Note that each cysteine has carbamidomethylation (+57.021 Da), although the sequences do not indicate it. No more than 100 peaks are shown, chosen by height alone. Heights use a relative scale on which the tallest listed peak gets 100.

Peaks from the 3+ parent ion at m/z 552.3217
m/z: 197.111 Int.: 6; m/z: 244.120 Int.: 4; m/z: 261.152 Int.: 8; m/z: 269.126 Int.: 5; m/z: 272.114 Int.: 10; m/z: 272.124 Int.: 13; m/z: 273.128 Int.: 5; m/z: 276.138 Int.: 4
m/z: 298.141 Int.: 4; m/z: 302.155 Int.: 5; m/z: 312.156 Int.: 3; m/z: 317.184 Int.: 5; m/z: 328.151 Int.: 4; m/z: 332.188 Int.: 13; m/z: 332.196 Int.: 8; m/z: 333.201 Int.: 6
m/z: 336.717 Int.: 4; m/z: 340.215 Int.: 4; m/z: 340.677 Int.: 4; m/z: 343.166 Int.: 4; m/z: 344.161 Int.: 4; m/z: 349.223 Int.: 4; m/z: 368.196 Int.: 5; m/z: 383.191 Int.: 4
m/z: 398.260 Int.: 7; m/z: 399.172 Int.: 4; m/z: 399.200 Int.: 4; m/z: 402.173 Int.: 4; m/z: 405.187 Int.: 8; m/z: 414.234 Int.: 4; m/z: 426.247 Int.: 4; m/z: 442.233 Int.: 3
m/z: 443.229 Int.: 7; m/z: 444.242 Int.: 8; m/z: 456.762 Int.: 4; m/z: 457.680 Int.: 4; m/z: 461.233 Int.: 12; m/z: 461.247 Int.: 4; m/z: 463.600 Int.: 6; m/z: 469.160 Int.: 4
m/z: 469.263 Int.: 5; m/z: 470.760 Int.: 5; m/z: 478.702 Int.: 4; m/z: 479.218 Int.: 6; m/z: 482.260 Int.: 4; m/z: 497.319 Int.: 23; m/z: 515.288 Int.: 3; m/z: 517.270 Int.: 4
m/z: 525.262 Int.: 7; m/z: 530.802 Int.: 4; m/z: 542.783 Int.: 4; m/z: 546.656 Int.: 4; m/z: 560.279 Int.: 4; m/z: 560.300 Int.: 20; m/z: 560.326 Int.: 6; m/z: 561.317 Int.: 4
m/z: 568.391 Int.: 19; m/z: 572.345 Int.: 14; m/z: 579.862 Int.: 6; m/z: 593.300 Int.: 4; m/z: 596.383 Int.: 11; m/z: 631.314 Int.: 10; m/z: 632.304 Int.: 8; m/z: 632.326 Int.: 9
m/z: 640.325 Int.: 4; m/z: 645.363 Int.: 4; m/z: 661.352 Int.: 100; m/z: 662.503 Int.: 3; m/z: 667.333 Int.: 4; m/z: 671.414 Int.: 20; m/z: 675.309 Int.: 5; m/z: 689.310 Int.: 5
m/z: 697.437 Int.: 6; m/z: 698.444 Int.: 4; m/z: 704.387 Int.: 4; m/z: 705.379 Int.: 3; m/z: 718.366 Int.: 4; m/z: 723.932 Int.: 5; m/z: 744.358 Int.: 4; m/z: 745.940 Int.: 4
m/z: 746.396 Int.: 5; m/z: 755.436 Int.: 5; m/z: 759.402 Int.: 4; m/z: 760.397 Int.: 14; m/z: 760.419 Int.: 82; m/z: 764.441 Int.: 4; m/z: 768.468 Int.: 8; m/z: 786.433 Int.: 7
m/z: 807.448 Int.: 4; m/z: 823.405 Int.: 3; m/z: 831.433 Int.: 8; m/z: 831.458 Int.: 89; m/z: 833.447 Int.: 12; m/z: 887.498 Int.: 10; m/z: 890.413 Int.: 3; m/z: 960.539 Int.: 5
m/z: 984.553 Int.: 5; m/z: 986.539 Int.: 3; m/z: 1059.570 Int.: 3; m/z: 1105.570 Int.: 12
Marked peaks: y5 572.345, y6 671.414, y7 786.433, y8 887.498, y8(2+) 444.242, y10 1059.570, b5 497.319, b6 596.383, b7 697.437, b7(2+) 349.223, b8 768.468, b10 984.553, y9-H2O(2+) 470.760, b7-H2O(2+) 340.215, b15-H2O(2+) 745.940, a6 568.391, p-NH3(3+) 546.656, b7 13C 698.444
Plausible peptides:
* RLGAVVTATDVRPATK | fairly confident, 90%
Modifications: none
Elemental formula: C71H127N23O22
Intensity explained: 18%
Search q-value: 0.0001
Taxon: Caulobacter vibrioides
Order taken from the database: R1-V5, R12-K16
Apparently also in the isolation window: DGVAVTVEAGGK, 2+, precursor 551.79. Ions: b3 272.124, y5 461.233, y6 560.300, y7 661.352, y8 760.419, y9 831.458

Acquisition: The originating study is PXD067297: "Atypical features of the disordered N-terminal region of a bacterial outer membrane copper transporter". The origin of the sample is Caulobacter vibrioides NA1000. The sample: strain: NA1000; medium: PYE. Digestion of the proteins employed trypsin. The measurements were made on timsTOF Pro.